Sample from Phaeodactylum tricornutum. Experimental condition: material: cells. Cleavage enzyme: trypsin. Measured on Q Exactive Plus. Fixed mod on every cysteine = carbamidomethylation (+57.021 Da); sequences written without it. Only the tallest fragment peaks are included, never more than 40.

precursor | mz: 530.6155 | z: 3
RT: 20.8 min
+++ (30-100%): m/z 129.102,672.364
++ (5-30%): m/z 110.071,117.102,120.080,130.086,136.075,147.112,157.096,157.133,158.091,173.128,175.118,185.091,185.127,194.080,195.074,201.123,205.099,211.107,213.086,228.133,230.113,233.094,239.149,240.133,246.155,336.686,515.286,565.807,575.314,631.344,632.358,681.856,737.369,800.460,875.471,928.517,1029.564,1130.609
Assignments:
175.12 y1 +R
246.16 y2 +A
575.31 y5 +SLE
672.36 y6 +P
336.69 y6^2+
800.46 y7 +K
928.52 y8 +Q
1029.56 y9 +T
515.29 y9^2+
1130.61 y10 +T
565.81 y10^2+
681.86 y12^2+ +TM
228.13 b2 +VQ
158.09 y1-NH3
737.37 y13-NH3^2+
211.11 b2-NH3
157.10 int PS-CO
173.13 int SL-CO
185.09 int PS
201.12 int SL
205.10 int TM-CO
230.11 int QT
233.09 int TM
Putative peptide: VQTMTTQKPSLEAR
Estimated probability: 0.99
Elemental formula: C66H116N20O23S
Theoretical neutral mass: 1588.8243 Da
Matched intensity: 62%
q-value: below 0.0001
From protein: Uncharacterized protein (PTTT1_LOCUS32942, A0A8J9T9E1)
Precursor neutral mass: 1588.825 Da